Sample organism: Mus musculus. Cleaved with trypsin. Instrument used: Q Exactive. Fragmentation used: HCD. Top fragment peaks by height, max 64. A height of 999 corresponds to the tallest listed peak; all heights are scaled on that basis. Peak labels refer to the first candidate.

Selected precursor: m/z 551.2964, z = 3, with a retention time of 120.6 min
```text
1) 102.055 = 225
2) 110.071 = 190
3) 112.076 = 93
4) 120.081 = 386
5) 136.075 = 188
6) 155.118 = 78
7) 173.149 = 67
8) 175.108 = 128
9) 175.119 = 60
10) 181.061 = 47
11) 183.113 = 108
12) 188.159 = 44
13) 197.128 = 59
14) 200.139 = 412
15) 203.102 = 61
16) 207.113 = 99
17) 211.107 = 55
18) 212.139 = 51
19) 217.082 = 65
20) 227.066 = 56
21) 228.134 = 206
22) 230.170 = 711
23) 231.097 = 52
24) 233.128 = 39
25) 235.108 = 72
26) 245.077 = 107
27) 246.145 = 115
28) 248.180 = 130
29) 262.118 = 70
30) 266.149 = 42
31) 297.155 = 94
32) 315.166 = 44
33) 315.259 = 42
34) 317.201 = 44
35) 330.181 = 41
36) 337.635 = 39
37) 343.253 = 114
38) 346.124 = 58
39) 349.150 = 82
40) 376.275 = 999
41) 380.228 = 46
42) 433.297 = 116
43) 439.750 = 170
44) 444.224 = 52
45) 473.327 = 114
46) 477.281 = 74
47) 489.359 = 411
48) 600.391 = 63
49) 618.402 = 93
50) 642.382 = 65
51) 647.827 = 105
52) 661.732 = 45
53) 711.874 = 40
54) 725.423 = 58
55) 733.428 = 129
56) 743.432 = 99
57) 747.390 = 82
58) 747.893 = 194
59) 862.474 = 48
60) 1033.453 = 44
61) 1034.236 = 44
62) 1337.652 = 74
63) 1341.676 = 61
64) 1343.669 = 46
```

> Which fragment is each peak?
102.055: E immonium | 120.081: F immonium | 200.139: a2 | 211.107: b2-NH3 | 228.134: b2 | 230.170: whole tag | 297.155: b3-H2O | 315.166: b3 | 346.124: int. TED | 349.150: int. SFN | 376.275: y1 | 444.224: b4-H2O | 489.359: y2 | 600.391: y3-H2O | 618.402: y3 | 733.428: y4 | 862.474: y5

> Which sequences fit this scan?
{"NLSFNITEDELK[TMT6plex]": "99%"}

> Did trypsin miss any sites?
No missed cleavages.

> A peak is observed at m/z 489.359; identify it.
That's y2 at m/z 489.359, in other words the last 2 residues (LK), charge 1+.

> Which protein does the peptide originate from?
Nucleolin (Ncl, P09405), residues 401 to 412.